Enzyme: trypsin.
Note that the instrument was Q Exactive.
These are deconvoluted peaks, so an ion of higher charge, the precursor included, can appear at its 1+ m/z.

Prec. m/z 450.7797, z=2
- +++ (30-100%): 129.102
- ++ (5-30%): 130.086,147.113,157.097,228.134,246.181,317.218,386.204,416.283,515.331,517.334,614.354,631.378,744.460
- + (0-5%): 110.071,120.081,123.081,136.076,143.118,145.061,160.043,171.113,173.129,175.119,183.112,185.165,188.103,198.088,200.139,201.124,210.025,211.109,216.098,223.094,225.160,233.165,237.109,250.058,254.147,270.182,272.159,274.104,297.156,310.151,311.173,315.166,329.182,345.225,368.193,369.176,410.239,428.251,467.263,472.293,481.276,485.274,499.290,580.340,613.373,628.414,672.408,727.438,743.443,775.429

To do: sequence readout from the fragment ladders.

The precursor at m/z 450.7797 with charge 2+ has a neutral mass of 899.545 Da.

y series read C-terminus first; origin at water plus a proton (19.018):
y1 147.113: +128.095 = K
y2 246.181: +99.068 = V
y3 317.218: +71.037 = A
y4 416.283: +99.065 = V
y5 517.334: +101.051 = T
y6 631.378: +114.044 = N
y7 744.460: +113.082 = L/I
Beyond the last y ion, up to the whole peptide (MH+): 156.09 = a mass that would fit R, or G + V

The b series goes from the N-terminus, and its starting value is a proton (1.007):
b 157.097: +156.090 = a mass that would fit R, or G + V
b 270.182: +113.085 = L/I
b 485.274: +215.092 = a mass that would fit N + T, or Q + S

These singly charged ions give only part of the sequence: {156.090}LNTVAVK. Leu and Ile weigh the same, so both are written L.

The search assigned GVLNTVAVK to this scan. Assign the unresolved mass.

The gap of 156.090 is GV, calculated 156.090.
Total: 899.544 Da calculated, 899.545 Da from the precursor.

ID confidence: secure, 99%
Explained peaks: a2 = 129.102, y1-NH3 = 130.086, int VA-CO = 143.118, y1 = 147.113, b2 = 157.097, int VA = 171.113, int TV-CO = 173.129, int TV-H2O = 183.112, int NT-CO = 188.103, int NT-H2O = 198.088, int LN-CO = 200.139, int TV = 201.124, int NT = 216.098, int LN = 228.134, y2 = 246.181, b3 = 270.182, int TVA = 272.159, int NTV-H2O = 297.156, int LNT-H2O = 311.173, int NTV = 315.166, y3 = 317.218, int LNT = 329.182, int NTVA = 386.204, y4 = 416.283, int VLNT = 428.251, b5-H2O = 467.263, b5 = 485.274, y5 = 517.334, y6-H2O = 613.373, y6-NH3 = 614.354, y6 = 631.378, y7-NH3 = 727.438, y7 = 744.460